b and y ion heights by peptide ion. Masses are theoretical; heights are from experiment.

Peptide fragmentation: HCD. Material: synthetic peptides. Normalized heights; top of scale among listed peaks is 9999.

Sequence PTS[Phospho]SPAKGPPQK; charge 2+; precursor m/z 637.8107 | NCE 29
822.4832 [9999] <y8>
526.2984 [7597] <y5>
469.2769 [3999] <y4>
909.5153 [3999] <y9>
199.1077 [2800] <b2>
366.1061 [2800] <b3>
749.3229 [2600] <b7>
564.7579 [2199] <b11²⁺>
372.2242 [1600] <y3>
411.7452 [1600] <y8²⁺>
147.1128 [1500] <y1>
654.3933 [1500] <y6>
725.4304 [1400] <y7>
453.1381 [1300] <b4>
1076.5135 [1300] <y10>
538.7604 [1200] <y10²⁺>
806.3444 [600] <b8>
1128.5085 [600] <b11>
275.1714 [500] <y2>
903.3972 [500] <b9>
1177.5613 [500] <y11>
455.2613 [400] <y9²⁺>

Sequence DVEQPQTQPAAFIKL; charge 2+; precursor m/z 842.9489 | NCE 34
1213.6940 [9999] <y11>
215.1026 [9647] <b2>
759.4763 [8769] <y7>
260.1969 [8070] <y2>
344.1452 [6142] <b3>
607.3506 [2106] <y11²⁺>
988.5826 [2106] <y9>
520.3494 [1930] <y4>
373.2809 [1578] <y3>
591.3865 [1228] <y5>
472.2038 [877] <b4>
887.5349 [702] <y8>
1116.6411 [702] <y10>
1470.7952 [175] <y13>

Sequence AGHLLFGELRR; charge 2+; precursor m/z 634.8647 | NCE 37
266.1248 [9999] <b3>
175.1190 [5000] <y1>
379.2088 [3899] <b4>
890.5207 [1800] <y7>
492.2929 [1600] <b5>
777.4366 [1600] <y6>
570.8354 [1200] <y9²⁺>
630.3682 [900] <y5>
1003.6047 [900] <y8>
1094.6106 [800] <b10>
444.3041 [700] <y3>
599.3462 [700] <y10²⁺>
502.3060 [500] <y8²⁺>
639.3613 [500] <b6>
825.4254 [400] <b8>
445.7640 [200] <y7²⁺>
696.3828 [200] <b7>
938.5094 [200] <b9>

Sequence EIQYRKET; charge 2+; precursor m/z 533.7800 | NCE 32
824.4261 [9999] <y6>
696.3675 [4599] <y5>
474.2509 [3601] <b7²⁺>
412.7167 [1700] <y6²⁺>
469.2587 [1500] <y7²⁺>
818.4519 [1300] <b6>
120.0655 [800] <y1>
947.4945 [700] <b7>
243.1339 [600] <b2>
377.2031 [400] <y3>